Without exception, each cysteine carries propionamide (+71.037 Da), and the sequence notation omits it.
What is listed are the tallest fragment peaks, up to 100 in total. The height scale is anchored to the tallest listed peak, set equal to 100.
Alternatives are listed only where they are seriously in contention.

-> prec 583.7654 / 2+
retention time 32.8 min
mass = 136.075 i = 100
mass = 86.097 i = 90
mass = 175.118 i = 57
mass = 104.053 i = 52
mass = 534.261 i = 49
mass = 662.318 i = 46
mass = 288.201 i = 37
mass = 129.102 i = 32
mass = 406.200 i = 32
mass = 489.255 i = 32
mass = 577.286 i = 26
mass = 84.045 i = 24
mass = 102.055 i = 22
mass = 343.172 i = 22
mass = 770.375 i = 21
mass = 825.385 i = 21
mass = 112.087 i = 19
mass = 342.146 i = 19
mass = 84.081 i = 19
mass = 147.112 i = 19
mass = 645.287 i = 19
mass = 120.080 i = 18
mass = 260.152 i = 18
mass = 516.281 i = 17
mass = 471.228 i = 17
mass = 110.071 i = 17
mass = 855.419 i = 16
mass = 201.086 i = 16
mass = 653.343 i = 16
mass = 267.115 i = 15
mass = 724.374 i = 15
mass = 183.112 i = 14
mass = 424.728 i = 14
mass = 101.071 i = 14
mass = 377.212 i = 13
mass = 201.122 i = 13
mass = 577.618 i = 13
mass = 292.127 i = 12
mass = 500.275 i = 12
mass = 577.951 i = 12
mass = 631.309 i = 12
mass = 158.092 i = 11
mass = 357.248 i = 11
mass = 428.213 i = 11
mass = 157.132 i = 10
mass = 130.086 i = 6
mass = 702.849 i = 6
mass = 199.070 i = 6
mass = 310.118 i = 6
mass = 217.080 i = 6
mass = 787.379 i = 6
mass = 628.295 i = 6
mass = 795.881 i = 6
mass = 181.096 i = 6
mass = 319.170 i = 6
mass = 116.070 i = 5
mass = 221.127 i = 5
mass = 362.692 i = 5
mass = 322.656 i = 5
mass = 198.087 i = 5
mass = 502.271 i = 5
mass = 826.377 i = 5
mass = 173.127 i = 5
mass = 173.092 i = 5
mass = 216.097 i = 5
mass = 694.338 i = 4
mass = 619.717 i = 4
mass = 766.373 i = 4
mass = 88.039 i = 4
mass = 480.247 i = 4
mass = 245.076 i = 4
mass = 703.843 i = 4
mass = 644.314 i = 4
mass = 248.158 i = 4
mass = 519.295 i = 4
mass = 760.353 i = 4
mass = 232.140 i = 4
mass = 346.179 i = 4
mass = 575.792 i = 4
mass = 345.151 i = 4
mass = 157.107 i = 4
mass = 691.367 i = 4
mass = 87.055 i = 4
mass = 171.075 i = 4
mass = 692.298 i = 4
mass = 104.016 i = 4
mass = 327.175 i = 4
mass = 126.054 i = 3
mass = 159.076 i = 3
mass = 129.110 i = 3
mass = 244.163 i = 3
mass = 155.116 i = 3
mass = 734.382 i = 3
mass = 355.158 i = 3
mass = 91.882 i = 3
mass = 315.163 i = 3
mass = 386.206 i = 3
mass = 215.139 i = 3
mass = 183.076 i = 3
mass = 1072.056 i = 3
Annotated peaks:
84.045 → a1
101.071 → imm(Q)
104.053 → imm(M)
112.087 → imm(R-NH3)
136.075 → imm(Y)
157.107 → y1-H2O
158.092 → y1-NH3
175.118 → y1
183.112 → a2
232.140 → y2
319.170 → y3
322.656 → y6-H2O++
342.146 → b3
406.200 → y4
534.261 → y5
644.314 → y6-H2O
645.287 → y6-NH3
662.318 → y6
825.385 → y7
Suggested sequence: [-17.0265]-QVMYQQSSGR
Confidence: confident
Mods: cyclisation to pyroglutamate on the N-terminus; Formula: C48H75N15O17S; Monoisotopic mass: 1165.5186 Da; Error: -2.0 ppm; Matched intensity: 37%; Bonds covered: 7 of 9; Protein match: Mammalian ependymin-related protein 1 (EPDR1, Q9UM22); Species: Homo sapiens; Precursor neutral mass: 1165.516 Da; Order taken from the database: Q1-M3
Probable co-eluting peptide: RADQLADESLESTRR (3+, m/z 582.96): b3 343.172, b4 471.228, y4 519.295, b7 770.375

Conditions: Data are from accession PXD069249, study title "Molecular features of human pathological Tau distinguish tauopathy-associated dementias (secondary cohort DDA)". The specimen is from Homo sapiens. Cleavage enzyme: trypsin. These are HCD spectra acquired on Q Exactive HF.